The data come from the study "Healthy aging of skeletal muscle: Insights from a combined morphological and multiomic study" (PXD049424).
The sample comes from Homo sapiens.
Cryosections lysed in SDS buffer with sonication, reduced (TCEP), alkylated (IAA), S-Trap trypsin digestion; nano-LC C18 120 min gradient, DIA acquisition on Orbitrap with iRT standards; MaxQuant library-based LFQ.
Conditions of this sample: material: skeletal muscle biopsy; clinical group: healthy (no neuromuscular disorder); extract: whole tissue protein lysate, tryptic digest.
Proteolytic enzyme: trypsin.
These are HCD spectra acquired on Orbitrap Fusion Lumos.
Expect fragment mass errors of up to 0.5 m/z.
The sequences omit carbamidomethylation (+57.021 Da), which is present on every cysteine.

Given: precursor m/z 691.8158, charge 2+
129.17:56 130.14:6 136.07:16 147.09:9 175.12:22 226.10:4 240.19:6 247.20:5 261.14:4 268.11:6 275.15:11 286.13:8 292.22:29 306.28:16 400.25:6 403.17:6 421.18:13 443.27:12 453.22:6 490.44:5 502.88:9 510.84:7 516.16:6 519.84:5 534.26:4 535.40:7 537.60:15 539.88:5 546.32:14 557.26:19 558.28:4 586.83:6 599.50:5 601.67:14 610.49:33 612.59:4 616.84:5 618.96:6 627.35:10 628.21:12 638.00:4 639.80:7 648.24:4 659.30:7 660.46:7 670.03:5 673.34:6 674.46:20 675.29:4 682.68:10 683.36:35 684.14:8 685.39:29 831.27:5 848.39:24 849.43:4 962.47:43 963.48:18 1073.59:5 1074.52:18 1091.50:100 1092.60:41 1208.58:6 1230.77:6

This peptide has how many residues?
10 residues long.

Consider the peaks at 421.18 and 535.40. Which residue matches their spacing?
The observed gap, 114.22, agrees with the residue mass of asparagine (N), 114.04.

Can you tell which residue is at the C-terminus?
R, that is, arginine.

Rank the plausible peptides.
YKENYQNHMR, 0.99

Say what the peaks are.
y1 175.12 | b2-NH3 275.15 | b2 292.22 | y2 306.28 | b3-H2O 403.17 | b3 421.18 | y3 443.27 | b4 535.40 | y8++ 546.32 | y4 557.26 | y4 13C 558.28 | y9++ 610.49 | precursor-H2O++ 682.68 | y5 685.39 | y6 848.39 | y6 13C 849.43 | y7 962.47 | y7 13C 963.48 | y8-H2O 1073.59 | y8-NH3 1074.52 | y8 1091.50 | y8 13C 1092.60 | b9 1208.58

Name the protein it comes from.
Nebulin-related-anchoring protein (NRAP, Q86VF7), residues 408 to 417.

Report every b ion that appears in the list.
b2, b3, b4 and b9.

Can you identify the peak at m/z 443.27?
The peak at m/z 443.27 is y3: the last 3 residues (HMR), charge 1+.

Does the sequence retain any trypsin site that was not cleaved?
It contains 1, located after K2.